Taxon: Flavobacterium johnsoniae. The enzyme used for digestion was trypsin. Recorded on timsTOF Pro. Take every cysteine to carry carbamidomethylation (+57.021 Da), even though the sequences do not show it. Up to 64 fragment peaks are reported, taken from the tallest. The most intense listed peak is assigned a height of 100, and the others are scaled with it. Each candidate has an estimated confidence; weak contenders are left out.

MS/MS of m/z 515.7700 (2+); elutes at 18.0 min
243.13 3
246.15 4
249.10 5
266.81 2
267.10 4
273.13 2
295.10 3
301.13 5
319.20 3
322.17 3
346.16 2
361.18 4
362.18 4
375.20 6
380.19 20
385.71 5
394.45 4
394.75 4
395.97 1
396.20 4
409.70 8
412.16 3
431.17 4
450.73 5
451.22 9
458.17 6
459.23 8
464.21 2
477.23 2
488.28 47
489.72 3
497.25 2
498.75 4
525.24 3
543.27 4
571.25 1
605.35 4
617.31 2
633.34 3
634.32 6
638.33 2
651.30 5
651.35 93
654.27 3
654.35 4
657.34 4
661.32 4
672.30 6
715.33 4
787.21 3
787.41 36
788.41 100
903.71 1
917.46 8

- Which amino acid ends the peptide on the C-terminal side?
  Arginine, symbol R.

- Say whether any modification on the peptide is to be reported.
  Negative.

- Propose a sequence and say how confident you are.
  LEHYLEAR
Posterior probability: 0.99
Alternatives: none in contention

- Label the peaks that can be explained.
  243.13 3 b2
246.15 4 y2
249.10 5 ?
266.81 2 ?
267.10 4 ?
273.13 2 ?
295.10 3 ?
301.13 5 ?
319.20 3 ?
322.17 3 ?
346.16 2 ?
361.18 4 ?
362.18 4 b3-H2O
375.20 6 y3
380.19 20 b3
385.71 5 y6-H2O^2
394.45 4 ?
394.75 4 ?
395.97 1 ?
396.20 4 ?
409.70 8 ?
412.16 3 ?
431.17 4 ?
450.73 5 ?
451.22 9 ?
458.17 6 ?
459.23 8 y7^2
464.21 2 ?
477.23 2 int(YLEA)
488.28 47 y4
489.72 3 ?
497.25 2 ?
498.75 4 ?
525.24 3 b4-H2O
543.27 4 b4
571.25 1 ?
605.35 4 ?
617.31 2 ?
633.34 3 y5-H2O
634.32 6 y5-NH3
638.33 2 b5-H2O
651.30 5 ?
651.35 93 y5
654.27 3 ?
654.35 4 ?
657.34 4 ?
661.32 4 ?
672.30 6 ?
715.33 4 ?
787.21 3 ?
787.41 36 ?
788.41 100 y6
903.71 1 ?
917.46 8 y7

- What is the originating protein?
  Malate synthase (BKM63_09685, A0A1J7CQK2), residues 218 to 225 (shared; other genes: 1).

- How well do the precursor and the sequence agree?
  Since the calculated m/z is 515.7694, the error works out to +1.1 ppm.

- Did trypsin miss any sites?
  The peptide contains none.

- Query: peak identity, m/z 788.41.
  m/z 788.41 represents y6, namely the last 6 residues (HYLEAR), charge 1+.